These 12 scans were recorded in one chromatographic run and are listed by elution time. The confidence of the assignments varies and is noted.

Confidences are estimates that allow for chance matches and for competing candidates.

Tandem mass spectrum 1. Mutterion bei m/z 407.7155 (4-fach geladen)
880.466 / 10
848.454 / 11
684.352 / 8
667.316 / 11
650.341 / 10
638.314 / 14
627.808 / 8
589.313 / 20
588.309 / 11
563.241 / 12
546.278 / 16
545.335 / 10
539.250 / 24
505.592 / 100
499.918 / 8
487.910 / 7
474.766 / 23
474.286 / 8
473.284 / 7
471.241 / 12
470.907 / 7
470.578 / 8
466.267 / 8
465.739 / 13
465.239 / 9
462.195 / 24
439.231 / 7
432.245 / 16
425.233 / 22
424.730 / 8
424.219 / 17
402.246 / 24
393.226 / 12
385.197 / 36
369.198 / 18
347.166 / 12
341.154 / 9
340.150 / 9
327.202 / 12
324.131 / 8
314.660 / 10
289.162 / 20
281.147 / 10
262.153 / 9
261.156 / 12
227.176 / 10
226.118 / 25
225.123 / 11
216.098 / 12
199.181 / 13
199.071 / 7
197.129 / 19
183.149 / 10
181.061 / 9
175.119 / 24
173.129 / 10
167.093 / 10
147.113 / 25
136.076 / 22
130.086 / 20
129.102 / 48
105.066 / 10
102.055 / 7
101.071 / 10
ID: LSQEH[Carbamidomethyl]KPLVDYNK (prob. 0.25) or LSQEHK[Carbamidomethyl]PLVDYNK (prob. 0.25) or [Carbamidomethyl]-LSQEHKPLVDYNK (prob. 0.15) or LSQE[Carbamidomethyl]HKPLVDYNK (prob. 0.10) or none of these (prob. 0.25)
What each peak is, assuming the first: 505.592 -> y12+++, 129.102 -> y1-H2O, 147.113 -> y1, 539.250 -> y4, 136.076 -> Y immonium, 130.086 -> y1-NH3, 424.219 -> y3, 638.314 -> y5, 261.156 -> y2, 848.454 -> y7, 101.071 -> Q immonium, 173.129 -> a2, 650.341 -> y10++, 424.730 -> y7++, 684.352 -> b11++, 439.231 -> b7++, 102.055 -> E immonium

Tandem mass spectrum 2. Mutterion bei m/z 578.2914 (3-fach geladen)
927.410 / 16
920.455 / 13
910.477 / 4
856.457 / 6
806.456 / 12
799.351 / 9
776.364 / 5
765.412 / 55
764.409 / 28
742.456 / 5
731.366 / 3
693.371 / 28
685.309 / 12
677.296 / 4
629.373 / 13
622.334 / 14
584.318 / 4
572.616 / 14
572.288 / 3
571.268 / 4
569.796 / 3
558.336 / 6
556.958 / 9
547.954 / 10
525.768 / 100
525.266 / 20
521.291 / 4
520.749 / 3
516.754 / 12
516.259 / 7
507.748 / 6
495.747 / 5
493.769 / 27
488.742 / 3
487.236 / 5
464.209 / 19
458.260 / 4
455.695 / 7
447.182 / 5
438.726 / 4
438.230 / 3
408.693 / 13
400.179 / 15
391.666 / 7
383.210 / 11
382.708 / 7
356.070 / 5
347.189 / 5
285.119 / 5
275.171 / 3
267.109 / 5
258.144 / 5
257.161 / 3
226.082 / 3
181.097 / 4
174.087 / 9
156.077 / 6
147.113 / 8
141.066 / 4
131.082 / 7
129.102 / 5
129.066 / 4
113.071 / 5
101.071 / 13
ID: [Delta:H(2)C(2)]-C[Carbamidomethyl]RDLNNQLATAM[Oxidation]RK (prob. 0.75) or none of these (prob. 0.25)
What each peak is: 693.371 -> y6, 464.209 -> b7++, 927.410 -> b7, 400.179 -> b6++, 572.616 -> prec-NH3+++, 622.334 -> y5, 101.071 -> Q immonium, 629.373 -> y6-CH4SO, 685.309 -> b5, 806.456 -> y7, 556.958 -> prec-CH4SO+++, 799.351 -> b6, 147.113 -> y1, 455.695 -> b7-NH3++, 391.666 -> b6-NH3++, 558.336 -> y5-CH4SO, 742.456 -> y7-CH4SO, 129.102 -> y1-H2O, 347.189 -> y6++, 571.268 -> b4, 521.291 -> y4, 520.749 -> b8++, 572.288 -> prec-H2O+++

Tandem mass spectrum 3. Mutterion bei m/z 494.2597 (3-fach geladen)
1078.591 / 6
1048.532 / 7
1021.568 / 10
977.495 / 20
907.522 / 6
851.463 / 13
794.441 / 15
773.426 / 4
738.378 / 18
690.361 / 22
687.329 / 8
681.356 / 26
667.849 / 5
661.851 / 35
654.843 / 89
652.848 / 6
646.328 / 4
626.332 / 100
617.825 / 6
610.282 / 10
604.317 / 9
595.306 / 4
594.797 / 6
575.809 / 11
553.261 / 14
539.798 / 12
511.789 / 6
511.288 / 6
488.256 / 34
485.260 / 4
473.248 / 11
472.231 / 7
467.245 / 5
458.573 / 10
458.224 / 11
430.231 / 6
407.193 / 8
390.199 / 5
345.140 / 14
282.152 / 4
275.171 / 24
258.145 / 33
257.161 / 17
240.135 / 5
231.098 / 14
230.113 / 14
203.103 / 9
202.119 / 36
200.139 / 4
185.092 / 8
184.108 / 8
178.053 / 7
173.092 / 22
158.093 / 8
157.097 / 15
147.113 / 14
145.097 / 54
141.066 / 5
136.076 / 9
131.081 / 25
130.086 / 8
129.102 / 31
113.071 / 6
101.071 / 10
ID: [Carbamidomethyl]-TATENLIKYDQK (prob. 0.50) or TATE[Carbamidomethyl]NLIKYDQK (prob. 0.10) or none of these (prob. 0.40)
What each peak is, assuming the first: 626.332 -> y10++, 145.097 -> int(AT-CO), 202.119 -> a2, 661.851 -> y11++, 488.256 -> prec-H2O+++, 258.145 -> y2-NH3, 129.102 -> y1-H2O, 681.356 -> y5, 131.081 -> a1, 275.171 -> y2, 173.092 -> int(AT), 257.161 -> y2-H2O, 794.441 -> y6, 230.113 -> b2, 553.261 -> y4, 231.098 -> int(TE), 147.113 -> y1, 345.140 -> int(TEN), 458.224 -> int(TENL), 575.809 -> y9++, 101.071 -> Q immonium, 1021.568 -> y8, 203.103 -> int(TE-CO), 136.076 -> Y immonium, 687.329 -> b6, 407.193 -> int(KYD), 130.086 -> y1-NH3, 511.789 -> y8++ M+1, 652.848 -> y11-H2O++, 907.522 -> y7, 594.797 -> b10-H2O++, 511.288 -> y8++, 617.825 -> y10-NH3++, 390.199 -> y3

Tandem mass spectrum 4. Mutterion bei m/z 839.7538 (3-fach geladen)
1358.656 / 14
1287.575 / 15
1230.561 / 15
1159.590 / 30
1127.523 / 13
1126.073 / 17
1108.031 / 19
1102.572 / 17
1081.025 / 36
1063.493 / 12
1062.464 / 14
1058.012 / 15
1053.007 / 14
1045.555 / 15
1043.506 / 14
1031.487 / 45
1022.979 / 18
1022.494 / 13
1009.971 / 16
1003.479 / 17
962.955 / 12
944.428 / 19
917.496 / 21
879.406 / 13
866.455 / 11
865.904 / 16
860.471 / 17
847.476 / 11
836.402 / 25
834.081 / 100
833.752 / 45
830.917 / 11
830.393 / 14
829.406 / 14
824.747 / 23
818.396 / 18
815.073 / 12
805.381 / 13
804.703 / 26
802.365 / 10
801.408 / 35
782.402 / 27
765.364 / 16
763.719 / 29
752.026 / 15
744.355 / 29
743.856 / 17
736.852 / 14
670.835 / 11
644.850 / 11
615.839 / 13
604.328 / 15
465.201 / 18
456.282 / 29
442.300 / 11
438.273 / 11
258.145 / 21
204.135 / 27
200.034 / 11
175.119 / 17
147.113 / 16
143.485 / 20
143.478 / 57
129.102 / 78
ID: DLKVHSEEYEKNQAEIE[Carbamidomethyl]ATVK (prob. 0.65) or none of these (prob. 0.35)
What each peak is: 834.081 -> prec-NH3+++, 129.102 -> y1-H2O, 1031.487 -> y17++, 833.752 -> prec-H2O+++, 1081.025 -> y18++, 801.408 -> y20+++, 1159.590 -> y10, 456.282 -> b4, 763.719 -> y19+++, 836.402 -> b14++, 917.496 -> y8, 1022.979 -> y17-NH3++, 147.113 -> y1, 604.328 -> y5, 1230.561 -> b10, 1045.555 -> y9, 736.852 -> b12++, 1358.656 -> b11, 1127.523 -> b19-H2O++, 1022.494 -> y17-H2O++, 962.955 -> y16++, 438.273 -> b4-H2O, 670.835 -> b11-H2O++

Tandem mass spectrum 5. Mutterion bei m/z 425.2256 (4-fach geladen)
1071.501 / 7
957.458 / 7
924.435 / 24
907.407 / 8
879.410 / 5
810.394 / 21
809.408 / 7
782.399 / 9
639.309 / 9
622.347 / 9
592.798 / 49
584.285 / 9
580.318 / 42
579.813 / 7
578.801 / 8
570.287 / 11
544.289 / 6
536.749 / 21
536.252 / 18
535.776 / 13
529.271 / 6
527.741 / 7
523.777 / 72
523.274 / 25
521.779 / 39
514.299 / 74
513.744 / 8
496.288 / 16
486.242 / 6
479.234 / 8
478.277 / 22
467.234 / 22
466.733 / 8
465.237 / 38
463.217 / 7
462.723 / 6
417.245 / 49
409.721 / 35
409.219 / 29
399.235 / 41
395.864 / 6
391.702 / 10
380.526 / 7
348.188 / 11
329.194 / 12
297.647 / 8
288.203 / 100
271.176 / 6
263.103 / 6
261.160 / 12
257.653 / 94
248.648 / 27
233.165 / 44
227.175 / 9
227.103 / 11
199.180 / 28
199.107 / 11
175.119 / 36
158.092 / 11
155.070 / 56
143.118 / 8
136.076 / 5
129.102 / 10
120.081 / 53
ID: LFDKIH[Carbamidomethyl]C[Carbamidomethyl]VNPEIR (prob. 0.25) or LFDK[Carbamidomethyl]IHC[Carbamidomethyl]VNPEIR (prob. 0.25) or [Carbamidomethyl]-LFDKIHC[Carbamidomethyl]VNPEIR (prob. 0.15) or LFD[Carbamidomethyl]KIHC[Carbamidomethyl]VNPEIR (prob. 0.10) or none of these (prob. 0.25)
What each peak is, assuming the first: 288.203 -> y2, 257.653 -> y4++, 514.299 -> y4, 120.081 -> F immonium, 592.798 -> b9++, 417.245 -> y3, 233.165 -> a2, 399.235 -> y3-H2O, 175.119 -> y1, 248.648 -> y4-H2O++, 496.288 -> y4-H2O, 535.776 -> b8++, 261.160 -> b2, 348.188 -> a3, 199.107 -> int(PE-CO), 158.092 -> y1-NH3, 227.103 -> int(PE), 584.285 -> b9-NH3++, 271.176 -> y2-NH3, 486.242 -> b7++, 263.103 -> int(FD)

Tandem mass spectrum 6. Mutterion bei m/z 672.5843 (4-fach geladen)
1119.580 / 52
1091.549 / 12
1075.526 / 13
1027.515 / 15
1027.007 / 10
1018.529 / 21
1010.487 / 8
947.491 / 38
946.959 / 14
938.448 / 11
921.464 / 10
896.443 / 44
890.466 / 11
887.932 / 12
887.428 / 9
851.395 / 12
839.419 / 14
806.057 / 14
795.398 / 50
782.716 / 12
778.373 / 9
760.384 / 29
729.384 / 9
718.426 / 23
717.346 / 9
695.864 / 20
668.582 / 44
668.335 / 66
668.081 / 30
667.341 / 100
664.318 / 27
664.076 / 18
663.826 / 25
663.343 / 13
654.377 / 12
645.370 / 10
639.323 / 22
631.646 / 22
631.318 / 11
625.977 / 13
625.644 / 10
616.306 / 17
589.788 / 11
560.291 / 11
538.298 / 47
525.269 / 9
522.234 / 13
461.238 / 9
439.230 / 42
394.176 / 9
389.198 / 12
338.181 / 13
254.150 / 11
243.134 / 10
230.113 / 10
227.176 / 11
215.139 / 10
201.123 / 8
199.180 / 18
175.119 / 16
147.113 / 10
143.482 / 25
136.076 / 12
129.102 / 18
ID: [Carbamidomethyl]-SKKYELDQEVIEASNTQEVTYR (prob. 0.20) or SK[Carbamidomethyl]KYELDQEVIEASNTQEVTYR (prob. 0.15) or SKK[Carbamidomethyl]YELDQEVIEASNTQEVTYR (prob. 0.15) or SKKYELD[Carbamidomethyl]QEVIEASNTQEVTYR (prob. 0.10) or none of these (prob. 0.40)
What each peak is, assuming the first: 667.341 -> y5, 668.335 -> prec-H2O++++ M+1, 795.398 -> y6, 538.298 -> y4, 668.582 -> prec-H2O++++ M+2, 896.443 -> y7, 439.230 -> y3, 668.081 -> prec-H2O++++, 760.384 -> b12++, 631.646 -> b16+++, 639.323 -> b10++, 695.864 -> b11++, 175.119 -> y1, 839.419 -> b14++, 946.959 -> b16++, 338.181 -> y2, 389.198 -> y6-H2O++, 136.076 -> Y immonium, 887.932 -> b15-NH3++, 938.448 -> b16-NH3++, 589.788 -> b9++, 921.464 -> b7, 215.139 -> int(EL-CO), 230.113 -> int(TQ), 243.134 -> int(EL), 461.238 -> b7++, 717.346 -> b18+++, 778.373 -> y6-NH3, 525.269 -> b8++, 887.428 -> b15-H2O++, 201.123 -> int(VT), 1010.487 -> y8

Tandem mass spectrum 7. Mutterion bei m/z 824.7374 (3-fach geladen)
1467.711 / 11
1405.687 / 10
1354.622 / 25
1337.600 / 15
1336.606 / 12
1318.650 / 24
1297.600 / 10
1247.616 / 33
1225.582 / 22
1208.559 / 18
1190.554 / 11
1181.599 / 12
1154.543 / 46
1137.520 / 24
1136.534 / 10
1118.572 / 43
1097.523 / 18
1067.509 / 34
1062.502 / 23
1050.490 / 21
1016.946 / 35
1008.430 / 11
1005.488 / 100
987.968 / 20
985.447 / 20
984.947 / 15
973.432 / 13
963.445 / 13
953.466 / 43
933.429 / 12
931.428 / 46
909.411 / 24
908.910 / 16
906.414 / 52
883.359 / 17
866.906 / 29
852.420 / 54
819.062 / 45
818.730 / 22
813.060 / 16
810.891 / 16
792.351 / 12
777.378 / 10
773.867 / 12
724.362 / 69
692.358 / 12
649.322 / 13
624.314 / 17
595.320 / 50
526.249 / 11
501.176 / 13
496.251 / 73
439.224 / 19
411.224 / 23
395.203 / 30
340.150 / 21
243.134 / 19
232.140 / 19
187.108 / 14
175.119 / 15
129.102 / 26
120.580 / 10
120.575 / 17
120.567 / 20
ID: unidentified

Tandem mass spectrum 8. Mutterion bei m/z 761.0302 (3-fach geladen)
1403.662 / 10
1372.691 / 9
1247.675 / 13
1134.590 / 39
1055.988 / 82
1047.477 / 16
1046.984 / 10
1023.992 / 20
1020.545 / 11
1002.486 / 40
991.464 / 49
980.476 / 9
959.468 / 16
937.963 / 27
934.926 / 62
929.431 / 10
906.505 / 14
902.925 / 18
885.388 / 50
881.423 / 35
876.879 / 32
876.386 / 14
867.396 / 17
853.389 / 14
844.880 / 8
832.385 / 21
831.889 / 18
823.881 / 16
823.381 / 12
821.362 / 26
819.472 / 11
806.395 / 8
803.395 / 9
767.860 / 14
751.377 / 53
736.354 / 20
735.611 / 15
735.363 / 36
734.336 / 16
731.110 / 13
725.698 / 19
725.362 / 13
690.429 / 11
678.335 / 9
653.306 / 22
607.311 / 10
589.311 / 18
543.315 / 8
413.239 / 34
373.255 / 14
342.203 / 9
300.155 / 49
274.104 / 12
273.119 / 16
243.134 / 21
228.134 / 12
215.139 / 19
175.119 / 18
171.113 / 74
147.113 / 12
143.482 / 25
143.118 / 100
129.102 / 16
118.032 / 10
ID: unknown

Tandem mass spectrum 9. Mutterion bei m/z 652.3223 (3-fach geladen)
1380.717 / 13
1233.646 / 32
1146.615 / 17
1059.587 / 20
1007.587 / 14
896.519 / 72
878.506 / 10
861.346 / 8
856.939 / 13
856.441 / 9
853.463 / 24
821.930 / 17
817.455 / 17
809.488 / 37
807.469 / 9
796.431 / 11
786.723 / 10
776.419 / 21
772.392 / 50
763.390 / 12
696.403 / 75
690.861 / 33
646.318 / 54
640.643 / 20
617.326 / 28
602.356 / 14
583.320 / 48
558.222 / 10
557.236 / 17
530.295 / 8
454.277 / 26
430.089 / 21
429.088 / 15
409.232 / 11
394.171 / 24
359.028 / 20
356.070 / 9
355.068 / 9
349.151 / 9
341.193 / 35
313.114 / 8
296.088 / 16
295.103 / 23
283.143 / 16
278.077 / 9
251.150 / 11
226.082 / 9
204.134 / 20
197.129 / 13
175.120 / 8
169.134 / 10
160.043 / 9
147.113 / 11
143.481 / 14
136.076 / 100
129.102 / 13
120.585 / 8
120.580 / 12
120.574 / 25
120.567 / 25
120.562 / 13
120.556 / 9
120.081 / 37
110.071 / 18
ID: N[Ammonia-loss]QSVYFSSYSLLELHGK (prob. 0.40) or NQ[Ammonia-loss]SVYFSSYSLLELHGK (prob. 0.30) or none of these (prob. 0.30)
What each peak is, assuming the first: 136.076 -> Y immonium, 696.403 -> y6, 896.519 -> y8, 646.318 -> prec-H2O+++, 772.392 -> y13++, 583.320 -> y5, 120.081 -> F immonium, 809.488 -> y7, 341.193 -> y3, 690.861 -> y12++, 1233.646 -> y11, 617.326 -> y11++, 454.277 -> y4, 394.171 -> b4-H2O, 295.103 -> b3-H2O, 204.134 -> y2, 1059.587 -> y9, 110.071 -> H immonium, 821.930 -> y14++, 557.236 -> b5-H2O, 1146.615 -> y10, 296.088 -> b3-NH3, 129.102 -> y1-H2O, 856.939 -> y15-H2O++ M+1, 1380.717 -> y12, 763.390 -> y13-H2O++, 251.150 -> int(LH), 147.113 -> y1, 558.222 -> b5-NH3, 878.506 -> y8-H2O, 856.441 -> y15-H2O++, 226.082 -> b2, 530.295 -> y9++, 313.114 -> b3

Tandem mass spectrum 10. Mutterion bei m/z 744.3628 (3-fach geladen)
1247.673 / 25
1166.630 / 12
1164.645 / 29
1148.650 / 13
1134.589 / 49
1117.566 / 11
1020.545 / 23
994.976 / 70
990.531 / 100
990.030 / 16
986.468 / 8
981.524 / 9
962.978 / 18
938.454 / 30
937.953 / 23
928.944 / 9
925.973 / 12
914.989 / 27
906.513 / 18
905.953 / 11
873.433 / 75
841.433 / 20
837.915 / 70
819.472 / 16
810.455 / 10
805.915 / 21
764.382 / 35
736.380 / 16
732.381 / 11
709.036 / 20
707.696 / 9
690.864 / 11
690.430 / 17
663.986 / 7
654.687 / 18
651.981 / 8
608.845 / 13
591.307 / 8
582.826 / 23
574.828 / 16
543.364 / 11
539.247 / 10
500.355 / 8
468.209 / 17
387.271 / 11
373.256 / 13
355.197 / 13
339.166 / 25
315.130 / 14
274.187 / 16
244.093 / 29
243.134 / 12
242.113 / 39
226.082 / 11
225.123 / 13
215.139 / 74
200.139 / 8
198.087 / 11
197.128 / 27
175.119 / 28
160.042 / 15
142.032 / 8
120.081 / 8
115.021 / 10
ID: EINEAFM[Oxidation]TDPEKFM[Dioxidation]LLVR (prob. 0.90)
Modified residues: oxidation on M7 and dioxidation on M14
Species: Caenorhabditis elegans
What each peak is: 873.433 -> y14++, 215.139 -> a2, 994.976 -> y16++, 837.915 -> y13++, 764.382 -> y12++, 938.454 -> y15++ M+1, 244.093 -> int(NE), 1164.645 -> y9, 175.119 -> y1, 339.166 -> b3-H2O, 937.953 -> y15++, 582.826 -> y9++, 805.915 -> y13-CH4SO++, 841.433 -> y14-CH4SO++, 962.978 -> y16-CH4SO++, 468.209 -> b4-H2O, 274.187 -> y2, 315.130 -> int(NEA), 355.197 -> int(PEK), 225.123 -> b2-H2O, 243.134 -> b2, 226.082 -> int(NE-H2O), 905.953 -> y15-CH4SO++, 387.271 -> y3, 690.864 -> y11++, 732.381 -> y12-CH4SO++, 810.455 -> y6, 539.247 -> b5-H2O, 928.944 -> y15-H2O++, 500.355 -> y4, 120.081 -> F immonium, 986.468 -> y16-NH3++

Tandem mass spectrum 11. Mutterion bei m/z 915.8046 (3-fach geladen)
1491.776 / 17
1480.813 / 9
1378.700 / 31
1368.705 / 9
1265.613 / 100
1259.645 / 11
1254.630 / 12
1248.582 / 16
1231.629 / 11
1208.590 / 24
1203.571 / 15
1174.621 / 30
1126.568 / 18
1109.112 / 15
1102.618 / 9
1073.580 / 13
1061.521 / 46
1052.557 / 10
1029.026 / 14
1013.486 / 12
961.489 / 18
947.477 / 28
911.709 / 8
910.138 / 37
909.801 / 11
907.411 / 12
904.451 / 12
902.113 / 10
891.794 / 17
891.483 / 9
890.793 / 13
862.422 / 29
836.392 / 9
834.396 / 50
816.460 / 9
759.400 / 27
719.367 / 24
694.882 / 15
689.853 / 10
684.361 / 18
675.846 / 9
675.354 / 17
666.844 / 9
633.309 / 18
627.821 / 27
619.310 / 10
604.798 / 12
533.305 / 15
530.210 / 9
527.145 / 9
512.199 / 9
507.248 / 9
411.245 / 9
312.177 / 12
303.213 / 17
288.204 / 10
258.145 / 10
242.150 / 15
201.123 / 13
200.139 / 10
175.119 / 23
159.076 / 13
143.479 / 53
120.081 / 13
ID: [Carbamidomethyl]-EVDEINKQLQLLGFNIDADTEKR (prob. 0.20) or EVD[Carbamidomethyl]EINKQLQLLGFNIDADTEKR (prob. 0.20) or EVDE[Carbamidomethyl]INKQLQLLGFNIDADTEKR (prob. 0.20) or E[Carbamidomethyl]VDEINKQLQLLGFNIDADTEKR (prob. 0.15) or none of these (prob. 0.25)
What each peak is, assuming the first: 1265.613 -> y11, 834.396 -> y7, 1061.521 -> y9, 910.138 -> prec-NH3+++, 1378.700 -> y12, 947.477 -> y8, 627.821 -> b10++, 1208.590 -> y10, 719.367 -> y6, 175.119 -> y1, 1126.568 -> b9, 684.361 -> b11++, 633.309 -> y11++, 303.213 -> y2, 1491.776 -> y13, 675.354 -> b11-H2O++, 1248.582 -> y11-NH3, 242.150 -> int(QL), 533.305 -> y4, 120.081 -> F immonium, 159.076 -> a1, 1013.486 -> b8, 1254.630 -> b10, 604.798 -> y10++, 909.801 -> prec-H2O+++, 619.310 -> b10-NH3++, 689.853 -> y12++, 258.145 -> a2, 507.248 -> b8++, 530.210 -> b4, 675.846 -> b11-NH3++, 512.199 -> b4-H2O

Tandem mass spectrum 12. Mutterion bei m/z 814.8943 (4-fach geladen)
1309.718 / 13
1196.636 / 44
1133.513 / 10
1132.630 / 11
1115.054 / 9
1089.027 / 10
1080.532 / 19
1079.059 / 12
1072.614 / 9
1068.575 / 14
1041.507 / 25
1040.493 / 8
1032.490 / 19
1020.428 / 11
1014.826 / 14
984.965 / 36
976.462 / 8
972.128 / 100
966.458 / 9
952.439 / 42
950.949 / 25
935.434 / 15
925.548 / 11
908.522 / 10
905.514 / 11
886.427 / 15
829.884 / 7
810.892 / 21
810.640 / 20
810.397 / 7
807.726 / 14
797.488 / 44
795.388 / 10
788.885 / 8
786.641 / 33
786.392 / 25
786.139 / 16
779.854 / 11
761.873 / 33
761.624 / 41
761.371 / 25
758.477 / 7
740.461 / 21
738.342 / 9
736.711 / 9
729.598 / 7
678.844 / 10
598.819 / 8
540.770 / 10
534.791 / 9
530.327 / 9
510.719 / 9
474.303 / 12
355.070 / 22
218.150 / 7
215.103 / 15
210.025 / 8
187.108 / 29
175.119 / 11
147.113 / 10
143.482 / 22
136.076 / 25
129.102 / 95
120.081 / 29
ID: DVKPM[Dioxidation]SQQFRDFFIEYLKDVNENYAK (prob. 0.30) or none of these (prob. 0.70)
What each peak is: 972.128 -> y23+++, 129.102 -> y1-H2O, 952.439 -> y8, 761.624 -> y24++++ M+1, 761.873 -> y24++++ M+2, 786.641 -> y25++++ M+2, 187.108 -> a2, 120.081 -> F immonium, 786.392 -> y25++++ M+1, 761.371 -> y24++++, 950.949 -> b15++, 136.076 -> Y immonium, 810.892 -> prec-NH3++++ M+1, 810.640 -> prec-NH3++++, 1032.490 -> b16++, 1080.532 -> y9, 786.139 -> y25++++, 215.103 -> b2, 886.427 -> b14++, 1014.826 -> y24+++, 540.770 -> y9++, 678.844 -> y11++, 147.113 -> y1, 1089.027 -> b17++, 738.342 -> y6, 218.150 -> y2, 810.397 -> prec-H2O++++, 829.884 -> b13++

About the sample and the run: Sample origin: Caenorhabditis elegans. Recombinant proteins cross-linked with 0.5 mM BS3, cross-linked bands excised from SDS-PAGE, in-gel trypsin digest; Vanquish Neo with 50 cm µPAC Neo column, 60 min gradient; Orbitrap Ascend DDA, stepped HCD. Conditions of this sample: treatment: BS3 cross-linking; dose: 0.5 mM BS3; extract: in-gel trypsin digest of cross-linked bands. Digestion: trypsin. The measurements were made on Orbitrap Ascend.